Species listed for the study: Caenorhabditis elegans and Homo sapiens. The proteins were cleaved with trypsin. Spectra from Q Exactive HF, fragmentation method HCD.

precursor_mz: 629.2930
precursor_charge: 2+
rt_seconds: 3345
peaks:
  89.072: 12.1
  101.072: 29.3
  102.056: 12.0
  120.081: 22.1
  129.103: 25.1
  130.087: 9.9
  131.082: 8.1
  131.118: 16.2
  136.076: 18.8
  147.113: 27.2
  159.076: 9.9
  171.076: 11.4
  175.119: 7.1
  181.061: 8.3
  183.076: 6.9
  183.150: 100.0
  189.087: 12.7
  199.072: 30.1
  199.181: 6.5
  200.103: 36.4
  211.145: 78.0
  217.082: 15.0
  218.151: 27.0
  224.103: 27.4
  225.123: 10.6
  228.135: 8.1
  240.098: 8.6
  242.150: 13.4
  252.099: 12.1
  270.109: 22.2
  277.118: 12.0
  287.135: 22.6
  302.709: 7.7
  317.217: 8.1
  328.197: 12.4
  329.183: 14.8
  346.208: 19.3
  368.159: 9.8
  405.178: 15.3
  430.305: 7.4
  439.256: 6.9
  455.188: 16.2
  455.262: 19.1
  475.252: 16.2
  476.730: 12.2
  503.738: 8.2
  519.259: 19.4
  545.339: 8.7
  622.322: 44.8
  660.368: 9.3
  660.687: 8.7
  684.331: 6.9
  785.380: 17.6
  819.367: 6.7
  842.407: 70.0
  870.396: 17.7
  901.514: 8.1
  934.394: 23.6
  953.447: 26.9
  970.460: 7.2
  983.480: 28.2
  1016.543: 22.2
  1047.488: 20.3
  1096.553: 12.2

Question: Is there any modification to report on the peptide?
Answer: None to report.

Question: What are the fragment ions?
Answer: 147.113 y1; 218.151 y2; 346.208 y3; 475.252 y4; 622.322 y5; 785.380 y6; 842.407 y7; 970.460 y8; 217.082 b2; 129.103 y1-H2O; 130.087 y1-NH3; 328.197 y3-H2O; 329.183 y3-NH3; 953.447 y8-NH3; 476.730 y8-H2O(2+); 199.072 b2-H2O; 270.109 b3-H2O; 455.188 b5-H2O; 102.056 a1; 189.087 a2; 287.135 SAQ internal; 368.159 GYF internal; 405.178 FEQ internal; 101.072 imm. Q; 120.081 imm. F; 136.076 imm. Y

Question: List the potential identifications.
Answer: ESAQGYFEQAK
Conf.: 99%
Other contenders: none
Further peaks fit a co-eluting peptide: LQDQLDELRK, 2+, precursor 629.35. Ions: 242.150 b2; 545.339 y4; 660.368 y5; 901.514 y7; 1016.543 y8